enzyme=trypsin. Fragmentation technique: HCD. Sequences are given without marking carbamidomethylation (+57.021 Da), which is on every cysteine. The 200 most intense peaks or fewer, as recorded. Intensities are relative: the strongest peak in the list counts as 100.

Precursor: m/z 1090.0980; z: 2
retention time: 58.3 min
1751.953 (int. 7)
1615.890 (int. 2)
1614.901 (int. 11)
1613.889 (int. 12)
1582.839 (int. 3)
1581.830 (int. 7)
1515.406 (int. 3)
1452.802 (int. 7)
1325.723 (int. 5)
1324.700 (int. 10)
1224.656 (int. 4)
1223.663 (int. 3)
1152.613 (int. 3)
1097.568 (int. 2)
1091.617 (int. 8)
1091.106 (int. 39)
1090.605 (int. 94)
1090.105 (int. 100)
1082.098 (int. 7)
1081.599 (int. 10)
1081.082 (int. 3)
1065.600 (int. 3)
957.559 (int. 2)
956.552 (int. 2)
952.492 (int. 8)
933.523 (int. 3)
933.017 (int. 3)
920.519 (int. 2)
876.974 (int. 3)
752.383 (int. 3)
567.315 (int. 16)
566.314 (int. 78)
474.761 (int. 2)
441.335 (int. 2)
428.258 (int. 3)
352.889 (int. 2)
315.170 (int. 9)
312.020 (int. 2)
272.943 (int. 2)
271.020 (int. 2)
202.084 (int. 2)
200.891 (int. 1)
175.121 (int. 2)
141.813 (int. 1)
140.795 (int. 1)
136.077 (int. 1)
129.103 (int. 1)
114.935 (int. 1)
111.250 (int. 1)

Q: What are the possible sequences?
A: NSLLGLEKTASISIADPFFR, confident, 99%

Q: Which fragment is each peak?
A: 175.121 y1 | 202.084 b2 | 315.170 b3 | 428.258 b4 | 566.314 y4 | 567.315 y4 iso1 | 752.383 y6 | 920.519 b18-H2O++ | 933.017 y17++ | 933.523 y17++ iso1 | 952.492 y8 | 956.552 b9 | 957.559 b9 iso1 | 1081.082 parent-H2O++ | 1081.599 parent-NH3++ | 1082.098 parent-NH3++ iso1 | 1090.105 parent++ | 1090.605 parent++ iso1 | 1091.106 parent++ iso2 | 1152.613 y10 | 1223.663 y11 | 1224.656 y11 iso1 | 1324.700 y12 | 1452.802 y13 | 1581.830 y14 | 1582.839 y14 iso1 | 1613.889 b16 | 1614.901 b16 iso1 | 1751.953 y16

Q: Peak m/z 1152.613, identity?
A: m/z 1152.613 is assigned as y10, that is, the last 10 residues (SISIADPFFR), charge 1+.

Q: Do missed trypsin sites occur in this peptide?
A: Cleavage was missed after K8, for a total of 1.

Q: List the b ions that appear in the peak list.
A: b2, b3, b4, b9 and b16.